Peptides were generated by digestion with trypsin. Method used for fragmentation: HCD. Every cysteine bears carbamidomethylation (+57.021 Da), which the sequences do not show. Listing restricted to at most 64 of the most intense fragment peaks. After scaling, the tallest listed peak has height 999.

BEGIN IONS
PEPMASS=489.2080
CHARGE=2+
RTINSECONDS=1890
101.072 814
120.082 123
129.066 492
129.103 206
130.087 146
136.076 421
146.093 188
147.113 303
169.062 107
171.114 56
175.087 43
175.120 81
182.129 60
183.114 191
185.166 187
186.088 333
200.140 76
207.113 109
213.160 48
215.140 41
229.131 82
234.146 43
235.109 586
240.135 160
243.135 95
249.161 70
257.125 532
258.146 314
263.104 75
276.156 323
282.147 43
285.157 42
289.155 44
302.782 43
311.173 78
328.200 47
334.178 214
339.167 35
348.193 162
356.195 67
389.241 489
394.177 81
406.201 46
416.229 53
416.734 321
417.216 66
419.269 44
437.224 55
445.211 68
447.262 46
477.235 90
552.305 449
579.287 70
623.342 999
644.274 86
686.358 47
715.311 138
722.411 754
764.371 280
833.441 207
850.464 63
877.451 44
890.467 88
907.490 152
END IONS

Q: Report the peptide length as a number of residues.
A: A total of 8 residues.

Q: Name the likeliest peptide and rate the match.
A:
1. DFASYCSK | high

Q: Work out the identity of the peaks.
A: 120.082 [imm. F], 129.103 [y(1)-H2O], 130.087 [y(1)-NH3], 136.076 [imm. Y], 147.113 [y(1)], 234.146 [y(2)], 235.109 [a(2)], 263.104 [b(2)], 394.177 [y(3)], 644.274 [y(5)], 715.311 [y(6)]
Another precursor seems to contribute: AGQVAYLEK [z=2] - 129.066 [b(2)], 257.125 [b(3)], 276.156 [y(2)], 356.195 [b(4)], 389.241 [y(3)], 552.305 [y(4)], 623.342 [y(5)], 722.411 [y(6)], 907.490 [y(8)]